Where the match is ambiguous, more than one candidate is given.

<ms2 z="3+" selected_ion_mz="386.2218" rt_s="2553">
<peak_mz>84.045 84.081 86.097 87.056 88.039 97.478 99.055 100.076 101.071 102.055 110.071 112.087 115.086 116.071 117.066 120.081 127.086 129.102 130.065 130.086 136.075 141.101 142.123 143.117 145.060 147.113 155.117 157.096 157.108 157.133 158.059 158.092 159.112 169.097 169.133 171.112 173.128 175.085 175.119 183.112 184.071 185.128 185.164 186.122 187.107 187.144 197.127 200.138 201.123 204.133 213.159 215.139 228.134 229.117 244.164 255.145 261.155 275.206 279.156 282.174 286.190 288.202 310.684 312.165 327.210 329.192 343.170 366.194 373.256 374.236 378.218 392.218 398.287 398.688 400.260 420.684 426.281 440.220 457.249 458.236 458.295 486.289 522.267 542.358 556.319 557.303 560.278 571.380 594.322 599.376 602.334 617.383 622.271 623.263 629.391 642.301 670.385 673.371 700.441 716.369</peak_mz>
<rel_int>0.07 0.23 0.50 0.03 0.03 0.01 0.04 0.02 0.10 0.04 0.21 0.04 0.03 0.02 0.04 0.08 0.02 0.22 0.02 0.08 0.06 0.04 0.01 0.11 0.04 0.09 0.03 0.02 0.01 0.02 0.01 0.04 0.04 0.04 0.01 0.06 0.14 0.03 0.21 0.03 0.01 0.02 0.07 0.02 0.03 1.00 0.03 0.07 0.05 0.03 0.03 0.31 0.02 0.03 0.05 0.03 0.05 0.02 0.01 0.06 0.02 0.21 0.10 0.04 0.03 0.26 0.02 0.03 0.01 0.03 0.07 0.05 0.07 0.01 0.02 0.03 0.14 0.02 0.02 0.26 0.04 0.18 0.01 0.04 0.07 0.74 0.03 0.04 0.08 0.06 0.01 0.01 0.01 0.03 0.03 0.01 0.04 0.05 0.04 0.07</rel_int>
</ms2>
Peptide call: RVAVHGYLGGK
Probability: 90%
Elemental formula: C52H85N17O13 | Precursor mass error: -6.7 ppm | Explained intensity: 29% | Observed mass: 1155.644 Da | Order not shown by the fragments: R1-A3
Fragment annotation: 84.081 = imm(K-NH3); 86.097 = imm(L/I); 110.071 = imm(H); 112.087 = imm(R-NH3); 120.081 = b2-NH3^2; 129.102 = y1-H2O; 130.086 = y1-NH3; 136.075 = imm(Y); 147.113 = y1; 186.122 = y2-H2O; 187.107 = y2-NH3; 204.133 = y2; 228.134 = internal LGG; 261.155 = y3; 282.174 = b5^2; 310.684 = b6^2; 327.210 = b3; 366.194 = y7^2; 374.236 = y4; 392.218 = b7^2; 398.287 = a4; 426.281 = b4; 594.322 = y6

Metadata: organism=Saccharomyces cerevisiae. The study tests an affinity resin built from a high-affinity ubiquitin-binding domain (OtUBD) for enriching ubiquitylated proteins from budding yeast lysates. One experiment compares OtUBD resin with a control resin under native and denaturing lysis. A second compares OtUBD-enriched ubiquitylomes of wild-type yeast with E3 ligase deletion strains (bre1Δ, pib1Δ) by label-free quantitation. Protein cleavage by trypsin. The mass spectrometer used for acquisition was Q Exactive.